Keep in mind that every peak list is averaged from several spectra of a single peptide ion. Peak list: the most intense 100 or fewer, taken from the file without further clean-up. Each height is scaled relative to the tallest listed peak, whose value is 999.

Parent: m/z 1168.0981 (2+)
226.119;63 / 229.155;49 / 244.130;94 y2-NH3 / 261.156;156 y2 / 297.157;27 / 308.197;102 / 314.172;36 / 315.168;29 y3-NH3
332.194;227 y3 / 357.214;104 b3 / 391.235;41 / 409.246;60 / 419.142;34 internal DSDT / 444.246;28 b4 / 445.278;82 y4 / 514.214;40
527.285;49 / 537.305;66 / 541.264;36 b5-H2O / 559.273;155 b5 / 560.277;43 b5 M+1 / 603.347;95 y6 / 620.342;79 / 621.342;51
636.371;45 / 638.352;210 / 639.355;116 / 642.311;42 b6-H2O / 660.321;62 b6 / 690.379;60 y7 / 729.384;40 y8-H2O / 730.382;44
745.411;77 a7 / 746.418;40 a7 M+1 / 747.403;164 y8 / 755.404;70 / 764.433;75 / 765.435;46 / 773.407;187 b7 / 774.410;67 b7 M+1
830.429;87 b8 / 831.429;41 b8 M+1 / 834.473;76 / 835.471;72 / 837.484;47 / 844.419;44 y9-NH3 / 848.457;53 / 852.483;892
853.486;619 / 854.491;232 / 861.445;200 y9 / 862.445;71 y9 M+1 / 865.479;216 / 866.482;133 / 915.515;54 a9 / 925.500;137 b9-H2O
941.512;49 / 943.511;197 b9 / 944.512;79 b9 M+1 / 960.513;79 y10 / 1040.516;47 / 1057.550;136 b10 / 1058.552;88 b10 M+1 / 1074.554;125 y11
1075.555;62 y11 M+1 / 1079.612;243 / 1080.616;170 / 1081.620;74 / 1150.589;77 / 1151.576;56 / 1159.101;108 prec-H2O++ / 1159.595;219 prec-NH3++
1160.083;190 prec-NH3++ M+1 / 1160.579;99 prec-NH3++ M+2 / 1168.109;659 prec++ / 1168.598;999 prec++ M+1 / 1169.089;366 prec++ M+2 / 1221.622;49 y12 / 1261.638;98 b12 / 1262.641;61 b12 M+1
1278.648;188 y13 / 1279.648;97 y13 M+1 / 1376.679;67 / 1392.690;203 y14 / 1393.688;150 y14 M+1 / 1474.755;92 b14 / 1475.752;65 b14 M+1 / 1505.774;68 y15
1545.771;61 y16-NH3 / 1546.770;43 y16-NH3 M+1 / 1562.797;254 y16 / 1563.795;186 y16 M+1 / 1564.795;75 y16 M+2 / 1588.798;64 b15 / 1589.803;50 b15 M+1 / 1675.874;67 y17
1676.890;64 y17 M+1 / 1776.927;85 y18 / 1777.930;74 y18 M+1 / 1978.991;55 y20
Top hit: KIDSDTLGLNGFNVNGSGTIANK
Confidence: secure, 99%
Other candidates: none in contention
Modifications: none
Molecular formula: C99H163N29O36
Theoretical neutral mass: 2334.1816 Da
Cleavages seen: 18 of 22
Order not fixed by the main ion series: K1-D3, G18-T19, N22-K23

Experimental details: Species of origin: Escherichia coli. Tandem mass spectra were obtained by HCD.